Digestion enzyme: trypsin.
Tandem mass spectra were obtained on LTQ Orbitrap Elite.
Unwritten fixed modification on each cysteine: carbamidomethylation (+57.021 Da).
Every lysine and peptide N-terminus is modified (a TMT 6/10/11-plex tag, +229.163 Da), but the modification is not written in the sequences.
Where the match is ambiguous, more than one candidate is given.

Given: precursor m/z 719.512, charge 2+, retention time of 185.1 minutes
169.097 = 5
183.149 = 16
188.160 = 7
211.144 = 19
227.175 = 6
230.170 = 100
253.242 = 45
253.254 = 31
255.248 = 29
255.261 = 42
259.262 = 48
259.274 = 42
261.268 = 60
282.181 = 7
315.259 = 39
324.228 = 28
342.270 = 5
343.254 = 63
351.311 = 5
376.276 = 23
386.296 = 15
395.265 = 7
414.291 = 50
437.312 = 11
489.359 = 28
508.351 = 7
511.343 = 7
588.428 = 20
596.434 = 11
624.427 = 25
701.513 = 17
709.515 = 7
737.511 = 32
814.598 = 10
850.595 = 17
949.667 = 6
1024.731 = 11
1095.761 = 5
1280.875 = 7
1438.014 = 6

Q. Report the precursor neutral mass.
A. The neutral mass is 1437.009 Da, from (m/z − 1.00728) × 2.

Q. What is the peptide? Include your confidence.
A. LAPILLVLK [99%]

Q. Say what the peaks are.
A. y1+ at 376.276, y2+ at 489.359, y3+ at 588.428, y4+ at 701.513, y5+ at 814.598, y7+ at 1024.731, y8+ at 1095.761, b1+ at 343.254, b2+ at 414.291, b3+ at 511.343, b4+ at 624.427, b5+ at 737.511, b6+ at 850.595, b7+ at 949.667, a1+ at 315.259, a2+ at 386.296, a4+ at 596.434, a5+ at 709.515, prec+ at 1438.014, API internal at 282.181, PIL internal at 324.228, APIL internal at 395.265, PILL internal at 437.312, tag ion at 230.170